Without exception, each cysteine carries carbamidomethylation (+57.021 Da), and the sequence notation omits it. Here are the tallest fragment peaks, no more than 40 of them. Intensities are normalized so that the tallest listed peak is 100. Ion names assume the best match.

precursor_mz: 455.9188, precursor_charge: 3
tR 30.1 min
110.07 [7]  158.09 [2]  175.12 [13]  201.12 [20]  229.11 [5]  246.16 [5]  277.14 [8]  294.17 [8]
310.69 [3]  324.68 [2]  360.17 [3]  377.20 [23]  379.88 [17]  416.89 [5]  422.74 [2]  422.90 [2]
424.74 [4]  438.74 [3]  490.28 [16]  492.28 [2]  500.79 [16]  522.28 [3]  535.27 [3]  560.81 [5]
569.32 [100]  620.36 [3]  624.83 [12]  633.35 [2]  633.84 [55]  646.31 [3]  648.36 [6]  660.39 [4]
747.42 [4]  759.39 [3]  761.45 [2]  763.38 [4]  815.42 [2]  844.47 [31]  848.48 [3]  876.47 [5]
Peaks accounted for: y1 +R (175.12), y2 +A (246.16), y3 +M (377.20), y4 +I (490.28), y6 +GL (660.39), y7 +S (747.42), y8 +P (844.47), y8^2 (422.74), y9^2 +R (500.79), y10^2 +H (569.32), y10^3 (379.88), y11^2 +Q[Deamidated] (633.84), y11^3 (422.90), b2 +VQ[Deamidated] (229.11), b4 +HR (522.28), b7 +PSG (763.38), b8 +L (876.47), b8^2 (438.74), y1-NH3 (158.09), y3-NH3 (360.17), y9-NH3^2 (492.28), y11-H2O^2 (624.83), a2 (201.12), a8 (848.48), int(HR) (294.17), Imm-H (110.07)
Peptide: VQ[Deamidated]HRPSGLIMAR
Est. probability: 0.99
Alternatives: -
PTMs: deamidation on Q2
Calculated monoisotopic mass: 1364.7347 Da
Explained intensity: 88%
Backbone bonds with an ion: 11 of 11
Protein: Dual specificity mitogen-activated protein kinase kinase 2 (MAP2K2, P36507)
Taxon: Homo sapiens
Observed mass: 1364.735 Da
Order not shown by the fragments: none

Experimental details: Species sampled: Homo sapiens. Proteolysis: trypsin. The peptide ions were fragmented by HCD.